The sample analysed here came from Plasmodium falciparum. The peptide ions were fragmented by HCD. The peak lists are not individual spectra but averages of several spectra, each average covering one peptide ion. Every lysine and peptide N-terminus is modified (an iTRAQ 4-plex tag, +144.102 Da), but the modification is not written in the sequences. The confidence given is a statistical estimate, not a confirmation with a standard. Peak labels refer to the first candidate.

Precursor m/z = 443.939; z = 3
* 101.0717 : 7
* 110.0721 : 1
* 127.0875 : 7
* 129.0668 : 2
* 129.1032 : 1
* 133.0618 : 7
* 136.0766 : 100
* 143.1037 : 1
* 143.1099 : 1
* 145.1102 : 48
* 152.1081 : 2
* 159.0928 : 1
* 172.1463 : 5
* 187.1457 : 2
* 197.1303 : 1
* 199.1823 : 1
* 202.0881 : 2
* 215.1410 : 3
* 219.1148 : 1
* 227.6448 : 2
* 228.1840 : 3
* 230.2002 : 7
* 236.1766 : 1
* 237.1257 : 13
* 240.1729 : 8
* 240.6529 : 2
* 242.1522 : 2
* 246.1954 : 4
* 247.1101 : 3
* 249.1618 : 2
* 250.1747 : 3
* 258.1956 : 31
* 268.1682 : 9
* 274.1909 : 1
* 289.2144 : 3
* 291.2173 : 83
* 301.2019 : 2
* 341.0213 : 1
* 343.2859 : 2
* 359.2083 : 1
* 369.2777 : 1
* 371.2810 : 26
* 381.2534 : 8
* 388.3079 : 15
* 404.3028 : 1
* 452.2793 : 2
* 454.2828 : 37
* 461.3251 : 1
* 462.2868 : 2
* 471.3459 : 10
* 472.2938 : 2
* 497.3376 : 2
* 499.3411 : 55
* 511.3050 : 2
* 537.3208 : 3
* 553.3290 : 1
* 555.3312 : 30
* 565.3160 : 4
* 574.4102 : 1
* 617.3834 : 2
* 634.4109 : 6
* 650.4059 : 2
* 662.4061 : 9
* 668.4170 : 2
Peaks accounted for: imm Q 101.0717, imm Y 136.0766, tag ion 145.1102, int. LT-CO 187.1457, int. LT-H2O 197.1303, int. LT 215.1410, y2^2+ 227.6448, a1 230.2002, int. IQ 242.1522, b1 258.1956, y1-NH3 274.1909, y1 291.2173, a2 343.2859, b2 371.2810, y2 454.2828, a3 471.3459, b3 499.3411, y3-H2O 537.3208, y3 555.3312, a4 634.4109, y4-H2O 650.4059, b4 662.4061, y4 668.4170
Call: IIQYLTYK - very high, 99%
Modifications: only the fixed ones | Calculated mass: 1328.7948 Da | Explained intensity: 78% | Order taken from the database: none